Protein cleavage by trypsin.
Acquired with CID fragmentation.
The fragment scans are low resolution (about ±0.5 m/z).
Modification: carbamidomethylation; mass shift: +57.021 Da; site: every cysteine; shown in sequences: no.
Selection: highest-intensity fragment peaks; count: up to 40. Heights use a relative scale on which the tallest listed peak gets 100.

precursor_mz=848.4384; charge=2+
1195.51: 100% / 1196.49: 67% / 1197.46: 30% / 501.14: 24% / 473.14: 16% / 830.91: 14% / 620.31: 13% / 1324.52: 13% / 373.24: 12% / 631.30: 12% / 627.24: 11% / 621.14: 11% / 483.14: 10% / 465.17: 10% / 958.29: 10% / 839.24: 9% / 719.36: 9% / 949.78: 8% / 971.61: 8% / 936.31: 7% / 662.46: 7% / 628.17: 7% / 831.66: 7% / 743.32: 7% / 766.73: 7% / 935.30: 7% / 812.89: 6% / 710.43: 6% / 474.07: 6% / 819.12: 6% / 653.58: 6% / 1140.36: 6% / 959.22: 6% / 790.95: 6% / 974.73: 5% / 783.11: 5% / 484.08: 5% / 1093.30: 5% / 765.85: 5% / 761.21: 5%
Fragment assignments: b4 at 373.24, y4 at 473.14, y4 isotope at 474.07, b5-H2O at 483.14, b5 at 501.14, y5 at 620.31, y11 2+ at 662.46, y6 at 719.36, b7-H2O at 743.32, b7 at 761.21, precursor-H2O 2+ at 839.24, y8 at 935.30, y10 at 1195.51, y10 isotope at 1196.49
Leading candidate: STALQPYSEVFGLQR
Posterior probability: 90%
Modifications: none; Bond coverage: 6 of 14; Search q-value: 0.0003; Neutral mass: 1694.862 Da